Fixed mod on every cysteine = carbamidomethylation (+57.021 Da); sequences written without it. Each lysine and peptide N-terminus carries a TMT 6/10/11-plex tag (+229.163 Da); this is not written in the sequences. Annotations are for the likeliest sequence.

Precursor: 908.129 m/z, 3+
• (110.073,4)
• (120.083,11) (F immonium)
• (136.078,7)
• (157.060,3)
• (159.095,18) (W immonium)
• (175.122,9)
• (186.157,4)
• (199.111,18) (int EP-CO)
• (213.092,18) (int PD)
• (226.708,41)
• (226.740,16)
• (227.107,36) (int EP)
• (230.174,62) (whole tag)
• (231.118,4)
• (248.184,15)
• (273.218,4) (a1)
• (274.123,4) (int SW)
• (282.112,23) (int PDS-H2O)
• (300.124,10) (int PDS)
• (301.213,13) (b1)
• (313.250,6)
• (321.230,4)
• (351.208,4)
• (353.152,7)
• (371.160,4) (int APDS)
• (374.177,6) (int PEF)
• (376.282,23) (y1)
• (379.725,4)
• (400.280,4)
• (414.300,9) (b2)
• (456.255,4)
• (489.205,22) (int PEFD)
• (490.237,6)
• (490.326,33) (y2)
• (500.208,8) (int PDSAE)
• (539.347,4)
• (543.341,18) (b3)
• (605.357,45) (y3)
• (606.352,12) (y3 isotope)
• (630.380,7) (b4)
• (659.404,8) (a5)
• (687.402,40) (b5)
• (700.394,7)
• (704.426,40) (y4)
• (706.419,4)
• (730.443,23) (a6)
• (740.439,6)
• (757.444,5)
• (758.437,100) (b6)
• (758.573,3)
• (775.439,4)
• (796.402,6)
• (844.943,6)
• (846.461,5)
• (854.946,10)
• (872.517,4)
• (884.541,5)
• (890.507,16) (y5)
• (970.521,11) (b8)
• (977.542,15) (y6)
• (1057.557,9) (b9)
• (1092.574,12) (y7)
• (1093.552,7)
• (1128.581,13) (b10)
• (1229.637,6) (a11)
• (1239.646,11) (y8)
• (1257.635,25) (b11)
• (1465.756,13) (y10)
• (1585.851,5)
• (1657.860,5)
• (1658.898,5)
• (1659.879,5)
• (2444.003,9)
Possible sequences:
- AIESGAPDSAEPEFDSWVDNK (firm)
Calculated monoisotopic mass: 2721.3176 Da
Intensity explained: 75%
Observed mass: 2721.365 Da

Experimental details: The biological material was derived from Arabidopsis thaliana. Sample details: material: whole seedlings. The digesting enzyme was trypsin. Note that the data were acquired on Q Exactive with HCD fragmentation.